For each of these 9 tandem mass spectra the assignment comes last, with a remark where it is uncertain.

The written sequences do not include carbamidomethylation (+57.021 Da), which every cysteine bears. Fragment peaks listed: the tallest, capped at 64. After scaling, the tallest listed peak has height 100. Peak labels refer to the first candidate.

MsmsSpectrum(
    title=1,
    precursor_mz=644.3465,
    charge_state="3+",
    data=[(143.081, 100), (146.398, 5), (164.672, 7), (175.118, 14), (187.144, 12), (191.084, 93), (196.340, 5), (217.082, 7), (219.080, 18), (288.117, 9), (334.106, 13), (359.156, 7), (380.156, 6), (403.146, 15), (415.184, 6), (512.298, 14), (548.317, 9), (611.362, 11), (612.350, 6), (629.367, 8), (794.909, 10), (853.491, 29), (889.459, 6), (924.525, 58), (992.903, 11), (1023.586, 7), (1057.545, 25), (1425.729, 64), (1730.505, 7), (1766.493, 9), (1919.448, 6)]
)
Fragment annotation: no ion series assigned
Possible peptides: unknown
Observed mass: 1930.018 Da

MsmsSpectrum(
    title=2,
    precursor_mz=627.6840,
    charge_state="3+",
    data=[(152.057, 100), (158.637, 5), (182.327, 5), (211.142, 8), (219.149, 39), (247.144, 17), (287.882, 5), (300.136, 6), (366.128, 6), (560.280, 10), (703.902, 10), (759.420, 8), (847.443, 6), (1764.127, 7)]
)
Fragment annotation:
y7+	847.443
y12++	703.902
b2+	247.144
y13-H2O++	759.420
a2+	219.149
Possible peptides:
#1 VFVEPILHVITLDEEK (60%)
Observed mass: 1880.030 Da

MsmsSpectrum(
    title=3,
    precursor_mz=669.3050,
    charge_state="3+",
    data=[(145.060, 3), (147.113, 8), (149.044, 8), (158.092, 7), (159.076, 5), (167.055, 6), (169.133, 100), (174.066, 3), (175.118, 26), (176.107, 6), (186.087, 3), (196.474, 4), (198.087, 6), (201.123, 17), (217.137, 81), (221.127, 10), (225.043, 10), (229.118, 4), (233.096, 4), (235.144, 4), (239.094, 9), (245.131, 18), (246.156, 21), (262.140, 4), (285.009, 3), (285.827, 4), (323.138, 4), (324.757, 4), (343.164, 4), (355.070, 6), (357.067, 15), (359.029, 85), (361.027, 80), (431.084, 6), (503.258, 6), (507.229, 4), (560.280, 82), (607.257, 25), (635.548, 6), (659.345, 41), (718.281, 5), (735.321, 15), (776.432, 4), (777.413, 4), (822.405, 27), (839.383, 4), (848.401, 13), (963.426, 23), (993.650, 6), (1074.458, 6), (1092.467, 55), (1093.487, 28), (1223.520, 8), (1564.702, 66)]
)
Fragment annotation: no ion series assigned
Possible peptides: none found
Observed mass: 2004.893 Da

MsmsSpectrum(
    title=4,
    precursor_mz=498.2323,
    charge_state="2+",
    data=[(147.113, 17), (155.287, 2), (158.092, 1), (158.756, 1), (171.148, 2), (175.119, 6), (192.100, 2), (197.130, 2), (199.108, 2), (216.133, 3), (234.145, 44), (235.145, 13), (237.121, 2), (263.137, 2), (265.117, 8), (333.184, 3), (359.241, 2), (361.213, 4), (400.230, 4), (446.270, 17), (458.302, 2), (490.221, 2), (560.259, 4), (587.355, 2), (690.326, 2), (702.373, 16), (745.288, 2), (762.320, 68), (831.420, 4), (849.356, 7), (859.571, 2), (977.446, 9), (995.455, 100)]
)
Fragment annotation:
y1+	147.113
y2+	234.145
b4+	400.230
b5+	560.259
b7+	762.320
b8+	849.356
y2-H2O+	216.133
b7-NH3+	745.288
precursor+	995.455
Possible peptides:
#1 RGSVCSDSK (80%)
Observed mass: 994.450 Da

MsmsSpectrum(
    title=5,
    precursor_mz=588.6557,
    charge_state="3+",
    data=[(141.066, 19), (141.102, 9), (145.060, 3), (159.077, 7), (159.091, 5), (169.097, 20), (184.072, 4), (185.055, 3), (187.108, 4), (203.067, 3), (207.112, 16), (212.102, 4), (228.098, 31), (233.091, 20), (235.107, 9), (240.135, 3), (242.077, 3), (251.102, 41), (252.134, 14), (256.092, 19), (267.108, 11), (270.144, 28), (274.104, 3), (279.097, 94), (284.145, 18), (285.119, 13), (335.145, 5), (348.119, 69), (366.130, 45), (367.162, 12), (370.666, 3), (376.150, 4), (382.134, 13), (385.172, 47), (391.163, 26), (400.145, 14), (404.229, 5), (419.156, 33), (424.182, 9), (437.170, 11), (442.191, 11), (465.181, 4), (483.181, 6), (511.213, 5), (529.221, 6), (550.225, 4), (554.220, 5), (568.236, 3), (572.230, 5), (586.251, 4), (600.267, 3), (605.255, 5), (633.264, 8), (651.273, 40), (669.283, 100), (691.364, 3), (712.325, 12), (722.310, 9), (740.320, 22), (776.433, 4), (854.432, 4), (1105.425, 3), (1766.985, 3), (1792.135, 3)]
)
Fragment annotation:
y6+	691.364
y7+	854.432
Possible peptides:
#1 VAAQIISNIYSLTENK (50%)
Observed mass: 1762.945 Da

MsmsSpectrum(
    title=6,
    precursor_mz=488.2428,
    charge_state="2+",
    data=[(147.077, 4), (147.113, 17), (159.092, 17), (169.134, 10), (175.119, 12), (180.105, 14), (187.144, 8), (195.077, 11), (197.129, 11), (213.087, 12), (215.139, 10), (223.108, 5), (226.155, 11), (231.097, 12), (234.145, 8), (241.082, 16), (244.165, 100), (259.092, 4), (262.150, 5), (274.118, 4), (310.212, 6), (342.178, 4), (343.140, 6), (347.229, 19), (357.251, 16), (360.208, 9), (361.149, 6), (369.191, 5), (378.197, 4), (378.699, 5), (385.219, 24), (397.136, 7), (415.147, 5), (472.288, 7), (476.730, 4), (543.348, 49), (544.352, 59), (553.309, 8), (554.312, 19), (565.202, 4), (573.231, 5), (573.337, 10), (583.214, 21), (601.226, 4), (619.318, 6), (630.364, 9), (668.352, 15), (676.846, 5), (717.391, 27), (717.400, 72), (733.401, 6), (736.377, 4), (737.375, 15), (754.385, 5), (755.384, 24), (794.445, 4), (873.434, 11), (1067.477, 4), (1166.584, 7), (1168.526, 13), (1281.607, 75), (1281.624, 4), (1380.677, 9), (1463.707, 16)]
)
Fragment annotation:
y1+	147.113
y2+	244.165
y3+	357.251
y5+	630.364
y6+	717.391
b2+	259.092
y2-H2O+	226.155
b2-H2O+	241.082
b4-H2O+	415.147
b5-H2O+	601.226
a2+	231.097
int. SSW-H2O	343.140
int. SSW	361.149
imm. W	159.092
Possible peptides:
#1 EESSWIPK (80%)
Observed mass: 974.471 Da

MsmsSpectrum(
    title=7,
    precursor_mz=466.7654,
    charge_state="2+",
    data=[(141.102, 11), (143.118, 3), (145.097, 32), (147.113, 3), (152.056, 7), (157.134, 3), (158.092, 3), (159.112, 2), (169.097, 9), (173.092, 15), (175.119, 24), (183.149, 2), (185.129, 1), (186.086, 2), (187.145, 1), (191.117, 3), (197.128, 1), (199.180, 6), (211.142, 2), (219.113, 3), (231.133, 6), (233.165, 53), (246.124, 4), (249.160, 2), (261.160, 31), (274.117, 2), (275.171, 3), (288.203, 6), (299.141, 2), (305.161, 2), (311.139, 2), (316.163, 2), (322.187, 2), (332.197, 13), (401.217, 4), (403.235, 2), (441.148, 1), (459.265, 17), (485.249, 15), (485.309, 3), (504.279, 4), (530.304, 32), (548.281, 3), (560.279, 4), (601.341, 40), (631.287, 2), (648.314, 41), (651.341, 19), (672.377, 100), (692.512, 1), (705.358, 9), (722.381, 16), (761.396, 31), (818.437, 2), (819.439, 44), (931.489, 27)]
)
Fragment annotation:
y1+	175.119
y5+	459.265
y6+	530.304
y7+	601.341
y8+	672.377
y9+	819.439
b2+	261.160
b3+	332.197
b4+	403.235
y1-NH3+	158.092
a2+	233.165
int. FA-CO	191.117
int. FA	219.113
Possible peptides:
#1 LFAAAGLGGR (35%)
Observed mass: 931.516 Da

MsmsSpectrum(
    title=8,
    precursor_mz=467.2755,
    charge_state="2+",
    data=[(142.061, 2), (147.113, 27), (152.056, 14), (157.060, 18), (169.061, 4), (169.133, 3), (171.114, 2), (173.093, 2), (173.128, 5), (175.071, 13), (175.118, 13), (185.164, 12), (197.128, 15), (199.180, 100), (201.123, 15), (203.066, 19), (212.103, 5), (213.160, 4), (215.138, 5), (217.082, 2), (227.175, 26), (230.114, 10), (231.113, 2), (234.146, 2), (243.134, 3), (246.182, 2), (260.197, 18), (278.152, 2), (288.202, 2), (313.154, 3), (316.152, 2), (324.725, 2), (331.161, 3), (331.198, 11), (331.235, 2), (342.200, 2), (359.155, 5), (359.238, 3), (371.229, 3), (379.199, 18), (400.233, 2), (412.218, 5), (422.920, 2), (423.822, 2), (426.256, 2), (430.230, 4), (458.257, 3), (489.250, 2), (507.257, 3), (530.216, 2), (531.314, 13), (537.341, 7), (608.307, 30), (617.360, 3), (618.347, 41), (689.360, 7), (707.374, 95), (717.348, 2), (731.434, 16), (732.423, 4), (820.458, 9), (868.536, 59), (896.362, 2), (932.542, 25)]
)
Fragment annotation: no ion series assigned
Possible peptides: none found
Observed mass: 932.536 Da

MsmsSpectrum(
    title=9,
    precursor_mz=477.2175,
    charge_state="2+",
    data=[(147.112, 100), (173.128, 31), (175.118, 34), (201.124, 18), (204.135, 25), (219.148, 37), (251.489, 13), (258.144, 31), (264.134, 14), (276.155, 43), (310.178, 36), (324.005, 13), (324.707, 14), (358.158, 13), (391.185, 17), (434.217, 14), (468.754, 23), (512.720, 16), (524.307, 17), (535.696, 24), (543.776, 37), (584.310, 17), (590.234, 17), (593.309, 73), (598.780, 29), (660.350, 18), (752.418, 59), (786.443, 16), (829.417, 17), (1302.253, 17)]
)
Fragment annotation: no ion series assigned
Possible peptides: unidentified
Observed mass: 952.420 Da

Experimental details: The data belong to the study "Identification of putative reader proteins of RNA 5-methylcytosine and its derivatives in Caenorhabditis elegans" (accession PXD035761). The origin of the sample is Caenorhabditis elegans. Protease for the digest: trypsin. Analysis was carried out on Q Exactive. Multiply charged fragments may be listed at their singly charged m/z, since the data were charge-deconvoluted.